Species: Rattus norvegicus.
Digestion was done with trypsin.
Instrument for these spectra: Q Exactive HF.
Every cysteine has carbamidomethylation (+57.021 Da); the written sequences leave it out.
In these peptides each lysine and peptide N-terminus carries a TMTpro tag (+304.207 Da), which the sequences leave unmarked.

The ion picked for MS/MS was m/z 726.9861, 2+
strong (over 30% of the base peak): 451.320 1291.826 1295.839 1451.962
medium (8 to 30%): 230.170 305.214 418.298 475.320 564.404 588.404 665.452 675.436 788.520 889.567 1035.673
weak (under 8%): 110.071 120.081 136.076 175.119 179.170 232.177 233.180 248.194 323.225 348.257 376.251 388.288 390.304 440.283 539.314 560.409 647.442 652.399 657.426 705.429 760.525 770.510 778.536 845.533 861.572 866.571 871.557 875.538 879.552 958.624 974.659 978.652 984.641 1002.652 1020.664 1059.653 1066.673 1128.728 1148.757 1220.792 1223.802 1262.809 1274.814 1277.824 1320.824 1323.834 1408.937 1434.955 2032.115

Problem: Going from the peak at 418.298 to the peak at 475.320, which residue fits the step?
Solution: Peak-to-peak difference 57.022; matches glycine (G), residue mass 57.021.

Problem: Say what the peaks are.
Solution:
451.320 y1 +K
564.404 y2 +L
665.452 y3 +T
778.536 y4 +L
978.652 y6 +LS
1035.673 y7 +G
418.298 b1 +L
475.320 b2 +G
588.404 b3 +L
675.436 b4 +S
788.520 b5 +L
889.567 b6 +T
1002.652 b7 +L
647.442 y3-H2O
760.525 y4-H2O
657.426 b4-H2O
770.510 b5-H2O
871.557 b6-H2O
984.641 b7-H2O
390.304 a1
560.409 a3
861.572 a6
974.659 a7
305.214 cleaved tag

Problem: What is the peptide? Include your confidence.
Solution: LGLSLTLK
Confidence in the match: 99%
Other candidates: none

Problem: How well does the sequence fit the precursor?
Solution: The error is +0.3 ppm, given a calculated m/z of 726.9859.